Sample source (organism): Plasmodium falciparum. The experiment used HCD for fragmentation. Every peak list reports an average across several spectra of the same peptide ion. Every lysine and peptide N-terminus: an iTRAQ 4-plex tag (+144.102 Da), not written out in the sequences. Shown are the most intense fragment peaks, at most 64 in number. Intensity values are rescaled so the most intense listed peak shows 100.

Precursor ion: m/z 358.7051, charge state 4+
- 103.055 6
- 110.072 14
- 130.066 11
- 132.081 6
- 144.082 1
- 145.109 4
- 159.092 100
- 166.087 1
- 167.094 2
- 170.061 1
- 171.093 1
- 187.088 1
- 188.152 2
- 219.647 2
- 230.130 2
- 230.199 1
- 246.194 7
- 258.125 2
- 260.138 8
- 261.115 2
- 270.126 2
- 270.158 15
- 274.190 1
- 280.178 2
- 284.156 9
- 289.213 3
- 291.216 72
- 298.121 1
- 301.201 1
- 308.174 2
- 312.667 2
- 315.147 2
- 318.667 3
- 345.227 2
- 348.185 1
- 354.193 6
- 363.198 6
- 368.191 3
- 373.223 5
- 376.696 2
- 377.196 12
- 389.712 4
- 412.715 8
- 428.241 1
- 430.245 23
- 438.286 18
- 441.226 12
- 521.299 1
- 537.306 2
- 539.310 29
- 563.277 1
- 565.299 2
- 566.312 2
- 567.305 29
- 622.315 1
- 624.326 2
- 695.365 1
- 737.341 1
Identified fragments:
y(1) +K: 291.22
y(2) +F: 438.29
y(2)++: 219.65
b(1) +D: 260.14
b(2) +L: 373.22
b(3) +G: 430.25
b(4) +H: 567.31
b(4)++: 284.16
b(5)++ +W: 377.20
b(6)++ +A: 412.72
b(7)++ +G: 441.23
y(1)-NH3: 274.19
b(5)-H2O++: 368.19
a(2): 345.23
a(4): 539.31
internal-WA-CO: 230.13
internal-WA: 258.13
internal-LGH: 308.17
internal-WAG: 315.15
imm H: 110.07
imm W: 159.09
tag ion: 145.11
Peptide: DLGHWAGLFK (99%)
Mods: only the fixed ones; Monoisotopic mass: 1430.7914 Da; Share of listed intensity explained: 77%; Cleavages seen: 9 of 9; Protein's organism: Plasmodium falciparum